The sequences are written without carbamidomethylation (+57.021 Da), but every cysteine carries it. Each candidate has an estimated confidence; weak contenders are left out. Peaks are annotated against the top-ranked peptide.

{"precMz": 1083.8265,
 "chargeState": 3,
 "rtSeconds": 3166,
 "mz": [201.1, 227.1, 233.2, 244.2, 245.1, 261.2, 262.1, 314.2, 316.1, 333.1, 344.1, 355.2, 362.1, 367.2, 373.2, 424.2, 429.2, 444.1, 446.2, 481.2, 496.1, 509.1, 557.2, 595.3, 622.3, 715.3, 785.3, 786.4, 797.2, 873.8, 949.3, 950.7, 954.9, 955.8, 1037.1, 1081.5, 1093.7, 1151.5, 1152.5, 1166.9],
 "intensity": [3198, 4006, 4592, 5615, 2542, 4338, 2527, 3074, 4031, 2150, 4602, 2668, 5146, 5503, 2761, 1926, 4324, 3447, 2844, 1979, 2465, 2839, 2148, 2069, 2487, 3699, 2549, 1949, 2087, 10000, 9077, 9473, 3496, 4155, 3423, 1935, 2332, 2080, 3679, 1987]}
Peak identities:
- b3, 314.2
- y3, 367.2
- b4, 429.2
- y4, 496.1
- b5, 557.2
- y15^2+, 873.8
- y16^2+, 954.9
- y9, 1081.5
- y10, 1152.5
- y19^2+, 1166.9
Assignment: IAEDQPYTFLYYPNNHMAMPEN(+0.98)LEGYK
Conf.: 0.60
Other contenders: IAEDQPYTFLYYPNN(+0.98)HMAMPENLEGYK (0.10); IAEDQPYTFLYYPN(+0.98)NHMAMPENLEGYK (0.10)
The fragments leave the site open.
Measured neutral mass: 3248.458 Da

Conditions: The specimen is from Bacillus subtilis subsp. subtilis NCIB 3610 = ATCC 6051 = DSM 10. For digestion, trypsin was used. Fragmentation by HCD. Fragments were measured at unit resolution, so match them within 0.5 m/z.